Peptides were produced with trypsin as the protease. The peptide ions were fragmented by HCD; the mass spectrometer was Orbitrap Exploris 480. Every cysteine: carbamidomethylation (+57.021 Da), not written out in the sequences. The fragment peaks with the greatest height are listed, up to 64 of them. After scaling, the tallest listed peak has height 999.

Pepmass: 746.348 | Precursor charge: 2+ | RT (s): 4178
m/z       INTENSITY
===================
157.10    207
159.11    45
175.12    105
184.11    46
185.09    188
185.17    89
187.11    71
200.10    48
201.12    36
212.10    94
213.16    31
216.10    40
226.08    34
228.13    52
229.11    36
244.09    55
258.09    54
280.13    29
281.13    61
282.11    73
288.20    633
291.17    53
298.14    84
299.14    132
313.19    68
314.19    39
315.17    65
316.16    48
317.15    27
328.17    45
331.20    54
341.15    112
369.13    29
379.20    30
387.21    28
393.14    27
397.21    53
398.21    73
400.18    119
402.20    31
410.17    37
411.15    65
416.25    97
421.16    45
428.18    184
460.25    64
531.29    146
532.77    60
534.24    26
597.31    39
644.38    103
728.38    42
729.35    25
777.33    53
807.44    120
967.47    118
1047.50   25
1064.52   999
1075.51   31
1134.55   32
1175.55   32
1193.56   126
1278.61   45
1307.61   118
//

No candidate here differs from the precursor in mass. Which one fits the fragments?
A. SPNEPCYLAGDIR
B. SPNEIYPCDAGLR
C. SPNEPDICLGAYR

A, i.e. SPNEPCYLAGDIR. Compare the matched b and y ions: 14 for A, 10 for B and 9 for C.

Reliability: 0.99
Interpreted peaks: a2 = 157.10 | y1 = 175.12 | int PN-CO = 184.11 | b2 = 185.09 | int PN = 212.10 | int NE-CO = 216.10 | int NE-H2O = 226.08 | int NE = 244.09 | b3-H2O = 281.13 | b3-NH3 = 282.11 | y2 = 288.20 | b3 = 299.14 | int PNE = 341.15 | a4 = 400.18 | b4-H2O = 410.17 | b4-NH3 = 411.15 | int PCY = 421.16 | b4 = 428.18 | y4 = 460.25 | y5 = 531.29 | y9++ = 532.77 | int PCYL = 534.24 | y6 = 644.38 | y7 = 807.44 | y8 = 967.47 | y9-NH3 = 1047.50 | y9 = 1064.52 | y10-H2O = 1175.55 | y10 = 1193.56 | y11 = 1307.61